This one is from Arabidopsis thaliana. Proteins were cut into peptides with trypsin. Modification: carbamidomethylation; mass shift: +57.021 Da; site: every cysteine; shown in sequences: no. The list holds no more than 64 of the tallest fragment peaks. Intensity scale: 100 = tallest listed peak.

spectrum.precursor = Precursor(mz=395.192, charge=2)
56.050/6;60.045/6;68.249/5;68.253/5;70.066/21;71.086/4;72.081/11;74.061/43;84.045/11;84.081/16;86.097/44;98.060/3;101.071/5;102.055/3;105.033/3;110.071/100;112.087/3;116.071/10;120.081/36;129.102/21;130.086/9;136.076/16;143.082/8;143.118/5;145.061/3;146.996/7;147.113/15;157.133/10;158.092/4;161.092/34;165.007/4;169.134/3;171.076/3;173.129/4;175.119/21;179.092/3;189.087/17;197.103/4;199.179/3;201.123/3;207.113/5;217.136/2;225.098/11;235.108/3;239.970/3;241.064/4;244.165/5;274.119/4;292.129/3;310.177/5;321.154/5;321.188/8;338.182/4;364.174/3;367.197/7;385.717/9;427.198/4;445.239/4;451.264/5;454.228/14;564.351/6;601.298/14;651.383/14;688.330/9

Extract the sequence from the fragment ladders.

The precursor's neutral mass is 788.369 Da, given m/z 395.192 and charge 2+.

y ladder, read from the C-terminal end, beginning with water plus a proton (19.018):
y1 147.113: +128.095 = K
y2 310.177: +163.064 = Y
y3 367.197: +57.020 = G
y4 454.228: +87.031 = S
y5 601.298: +147.070 = F
y6 688.330: +87.032 = S
Mass difference, last y ion to MH+: 101.05 = T

The matched peptide reads TSFSGYK and has a calculated mass of 788.370 Da.

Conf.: 99%
Fragment annotation: S immonium = 60.045, a1 = 74.061, K-NH3 immonium = 84.081, F immonium = 120.081, y1-H2O = 129.102, y1-NH3 = 130.086, Y immonium = 136.076, y1 = 147.113, a2 = 161.092, b2-H2O = 171.076, b2 = 189.087, int(FSG-H2O) = 274.119, int(FSG) = 292.129, y2 = 310.177, y3 = 367.197, y4 = 454.228, y5 = 601.298, y6 = 688.330